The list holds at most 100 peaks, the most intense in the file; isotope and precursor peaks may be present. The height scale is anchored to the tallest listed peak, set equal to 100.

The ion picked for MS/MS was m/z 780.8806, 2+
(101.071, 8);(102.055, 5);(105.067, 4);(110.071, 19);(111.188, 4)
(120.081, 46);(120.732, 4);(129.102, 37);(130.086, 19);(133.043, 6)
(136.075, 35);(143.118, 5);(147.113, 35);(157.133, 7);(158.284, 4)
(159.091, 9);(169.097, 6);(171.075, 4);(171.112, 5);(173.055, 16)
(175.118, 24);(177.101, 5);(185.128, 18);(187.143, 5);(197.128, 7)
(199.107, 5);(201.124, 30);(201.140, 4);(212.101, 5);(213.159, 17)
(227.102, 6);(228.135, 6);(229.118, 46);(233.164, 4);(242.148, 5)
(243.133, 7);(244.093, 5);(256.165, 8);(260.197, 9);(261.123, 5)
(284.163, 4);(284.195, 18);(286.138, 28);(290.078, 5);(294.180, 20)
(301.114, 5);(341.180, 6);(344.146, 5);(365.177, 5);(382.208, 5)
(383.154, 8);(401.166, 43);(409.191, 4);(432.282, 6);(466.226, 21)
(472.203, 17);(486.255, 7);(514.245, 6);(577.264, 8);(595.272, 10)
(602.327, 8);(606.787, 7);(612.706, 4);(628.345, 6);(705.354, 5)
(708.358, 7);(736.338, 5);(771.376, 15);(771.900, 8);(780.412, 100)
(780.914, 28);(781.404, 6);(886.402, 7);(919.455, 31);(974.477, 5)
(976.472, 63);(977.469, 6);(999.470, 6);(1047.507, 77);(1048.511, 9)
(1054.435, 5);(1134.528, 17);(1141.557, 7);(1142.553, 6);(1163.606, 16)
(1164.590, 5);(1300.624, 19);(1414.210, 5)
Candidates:
1. GDLDIAGPNLEGDFK, 99%
Calculated mass: 1559.7468 Da | Intensity explained: 54% | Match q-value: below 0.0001 | From protein: Neuroblast differentiation-associated protein AHNAK (AHNAK, Q09666) | Organism: Homo sapiens | Precursor neutral mass: 1559.747 Da
Peak annotations: 1047.51 (y10); 976.47 (y9); 120.08 (immonium F); 229.12 (internal DL); 401.17 (b4); 129.10 (y1-H2O); 147.11 (y1); 919.46 (y8); 201.12 (internal DL-CO); 286.14 (b3); 466.23 (y4); 294.18 (y2); 130.09 (y1-NH3); 185.13 (internal IA); 1134.53 (b12-H2O); 173.06 (b2); 595.27 (y5); 1048.51 (y10 iso1); 383.15 (b4-H2O); 577.26 (y5-H2O); 157.13 (internal IA-CO); 486.26 (a5); 243.13 (internal LE); 708.36 (y6); 977.47 (y9 iso1); 514.25 (b5); 228.14 (internal NL); 242.15 (internal IAG); 382.21 (internal GPNL); 344.15 (internal DLD); 212.10 (internal PN); 102.06 (immonium E)

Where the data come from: Origin (species): Homo sapiens. The sample: material: tumor tissue; clinical group: papillary craniopharyngioma. Enzyme: trypsin. Acquired on Q Exactive Plus with HCD.